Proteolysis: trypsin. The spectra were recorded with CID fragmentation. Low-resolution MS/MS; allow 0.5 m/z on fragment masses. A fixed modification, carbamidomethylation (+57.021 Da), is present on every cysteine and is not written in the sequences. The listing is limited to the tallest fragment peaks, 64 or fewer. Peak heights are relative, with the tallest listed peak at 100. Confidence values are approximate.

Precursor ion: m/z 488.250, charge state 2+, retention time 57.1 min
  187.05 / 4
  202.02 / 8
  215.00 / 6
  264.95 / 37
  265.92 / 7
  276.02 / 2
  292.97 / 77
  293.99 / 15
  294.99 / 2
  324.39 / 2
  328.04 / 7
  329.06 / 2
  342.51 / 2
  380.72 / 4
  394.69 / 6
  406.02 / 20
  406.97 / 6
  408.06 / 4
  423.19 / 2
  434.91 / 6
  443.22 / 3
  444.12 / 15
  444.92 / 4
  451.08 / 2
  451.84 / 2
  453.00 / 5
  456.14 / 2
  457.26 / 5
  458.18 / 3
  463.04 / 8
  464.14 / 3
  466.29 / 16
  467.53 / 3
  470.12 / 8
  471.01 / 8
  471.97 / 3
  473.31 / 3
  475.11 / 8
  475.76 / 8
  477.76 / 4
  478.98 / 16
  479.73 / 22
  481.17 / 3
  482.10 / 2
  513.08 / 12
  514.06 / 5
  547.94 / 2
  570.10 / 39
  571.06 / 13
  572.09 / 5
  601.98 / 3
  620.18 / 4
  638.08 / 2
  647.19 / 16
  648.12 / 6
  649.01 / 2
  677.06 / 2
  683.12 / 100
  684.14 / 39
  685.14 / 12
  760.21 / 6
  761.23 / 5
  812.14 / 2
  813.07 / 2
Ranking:
#1 YELGPFIH: 85%
#2 something unlisted: 15%
PTMs: none
Calculated monoisotopic mass: 974.4862 Da
Explained intensity: 57%
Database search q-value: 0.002
Precursor neutral mass: 974.485 Da
Order not shown by the fragments: Y1-E2, P5-H8
Peak assignments:
683.12 y6
292.97 b2
684.14 y6+i
570.10 y5
264.95 a2
406.02 b3
478.98 prec-H2O²⁺
571.06 y5+i
513.08 y4
463.04 b4
406.97 b3+i
514.06 y4+i
464.14 b4+i